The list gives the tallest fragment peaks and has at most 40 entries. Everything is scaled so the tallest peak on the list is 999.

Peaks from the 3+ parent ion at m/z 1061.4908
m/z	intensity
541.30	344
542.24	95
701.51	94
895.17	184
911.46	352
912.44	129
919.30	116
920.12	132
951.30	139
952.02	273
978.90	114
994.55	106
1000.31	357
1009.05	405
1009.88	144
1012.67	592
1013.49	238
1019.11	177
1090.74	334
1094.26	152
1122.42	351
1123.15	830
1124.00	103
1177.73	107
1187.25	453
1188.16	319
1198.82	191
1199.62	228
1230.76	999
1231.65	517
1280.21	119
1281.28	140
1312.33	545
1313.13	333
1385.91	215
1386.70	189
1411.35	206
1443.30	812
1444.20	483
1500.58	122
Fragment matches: y5 at 541.30; y6 +C[Carbamidomethyl] at 701.51; y8 +PL at 911.46; y15^2 at 895.17; y16^2 +L at 951.30; y17^2 +D at 1009.05; y19^2 +VA at 1094.26; y20^2 +G at 1122.42; y21^2 +E at 1187.25; y22^2 +S at 1230.76; y23^2 +Y at 1312.33; y24^2 +M[Oxidation] at 1385.91; y25^2 +D at 1443.30; y26^3 +I at 1000.31; b18^2 at 994.55; y8 isotope at 912.44
What it could be:
- ALIDM[Oxidation]YSEGVADLGEMIM[Dioxidation]HFPLC[Carbamidomethyl]PPAEK [very low]
- ALIDM[Oxidation]YSEGVADLGEM[Dioxidation]IMHFPLC[Carbamidomethyl]PPAEK [very low]
The site of the modification is ambiguous.

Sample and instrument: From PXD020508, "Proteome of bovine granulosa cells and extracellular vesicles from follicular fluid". Biological source: Bos taurus. The sample: material: granulosa cells; setting: small antral follicles 3-6 mm; extract: SDS-PAGE 10 bands, in-gel trypsin digest. Enzyme used for proteolysis: trypsin. What were the spectra measured on? LTQ Orbitrap Velos. Fragment m/z values are accurate only to about 0.5.